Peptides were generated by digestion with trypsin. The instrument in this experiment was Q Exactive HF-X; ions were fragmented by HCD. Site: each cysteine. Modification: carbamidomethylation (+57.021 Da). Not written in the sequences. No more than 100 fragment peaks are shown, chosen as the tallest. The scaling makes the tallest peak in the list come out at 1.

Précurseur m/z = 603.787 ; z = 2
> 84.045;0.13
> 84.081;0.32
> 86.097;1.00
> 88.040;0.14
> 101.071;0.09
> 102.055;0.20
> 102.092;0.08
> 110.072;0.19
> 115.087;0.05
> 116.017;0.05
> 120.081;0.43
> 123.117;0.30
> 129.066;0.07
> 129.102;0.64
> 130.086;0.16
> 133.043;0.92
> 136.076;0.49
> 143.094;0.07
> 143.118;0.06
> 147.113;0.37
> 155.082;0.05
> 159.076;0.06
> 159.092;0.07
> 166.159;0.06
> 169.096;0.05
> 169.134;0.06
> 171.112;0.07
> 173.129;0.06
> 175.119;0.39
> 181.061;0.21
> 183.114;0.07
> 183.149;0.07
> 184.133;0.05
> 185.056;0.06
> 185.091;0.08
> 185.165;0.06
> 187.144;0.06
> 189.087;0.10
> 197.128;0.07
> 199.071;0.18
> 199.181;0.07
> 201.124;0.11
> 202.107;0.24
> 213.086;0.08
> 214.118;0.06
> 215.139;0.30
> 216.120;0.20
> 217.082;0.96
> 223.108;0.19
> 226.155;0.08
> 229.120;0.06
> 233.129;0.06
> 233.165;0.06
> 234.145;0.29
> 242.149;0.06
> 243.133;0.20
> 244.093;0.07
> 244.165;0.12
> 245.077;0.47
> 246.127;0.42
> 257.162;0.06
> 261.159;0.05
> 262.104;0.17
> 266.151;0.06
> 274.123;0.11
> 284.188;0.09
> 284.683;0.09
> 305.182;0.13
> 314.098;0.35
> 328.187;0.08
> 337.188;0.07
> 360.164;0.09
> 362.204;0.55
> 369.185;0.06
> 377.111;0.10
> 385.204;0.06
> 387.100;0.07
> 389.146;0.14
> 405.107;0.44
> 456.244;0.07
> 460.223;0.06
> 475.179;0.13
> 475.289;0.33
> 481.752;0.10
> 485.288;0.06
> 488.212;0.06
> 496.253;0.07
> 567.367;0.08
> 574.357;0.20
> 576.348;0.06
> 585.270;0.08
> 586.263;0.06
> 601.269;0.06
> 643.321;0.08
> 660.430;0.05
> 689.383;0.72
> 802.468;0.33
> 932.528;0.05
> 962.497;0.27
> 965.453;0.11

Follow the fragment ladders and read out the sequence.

With m/z 603.787 and charge 2+, the precursor has a neutral mass of 1205.559 Da.

y series, read from the C-terminus, starting from water plus a proton (19.018):
y1 147.113: +128.095 = K
y2 234.145: +87.032 = S
y3 305.182: +71.037 = A
y4 362.204: +57.022 = G
y5 475.289: +113.085 = L/I
y6 574.357: +99.068 = V
y7 689.383: +115.026 = D
y8 802.468: +113.085 = L/I
y9 962.497: +160.029 = C(+57.02)
Difference between MH+ and the last y ion: 244.07 = a gap that fits D + E, or M(+15.99) + P (order open)

b ions read from the N-terminal end; the starting point is a proton (1.007):
b2 245.077: +244.070 = a gap that fits D + E, or M(+15.99) + P (order open)
b3 405.107: +160.030 = C(+57.02)

Result: (244.070 Da)CLDVLGASK, incomplete where a mass is shown. Mass does not tell L from I, so L stands for either.

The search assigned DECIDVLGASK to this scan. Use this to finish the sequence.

244.070 = DE (calculated 244.070)
Its calculated mass is 1205.560 Da, and the precursor gives 1205.559.

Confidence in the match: 99%
Ion assignments: 84.045: immonium E-H2O | 84.081: immonium K-NH3 | 86.097: immonium L/I | 88.040: a1 | 102.055: immonium E | 129.102: y1-H2O | 130.086: y1-NH3 | 133.043: immonium C(cam) | 147.113: y1 | 217.082: a2 | 234.145: y2 | 242.149: internal LGA | 245.077: b2 | 305.182: y3 | 328.187: internal IDV | 362.204: y4 | 377.111: a3 | 387.100: b3-H2O | 389.146: internal CID | 405.107: b3 | 475.289: y5 | 481.752: y9^2 | 574.357: y6 | 689.383: y7 | 802.468: y8 | 962.497: y9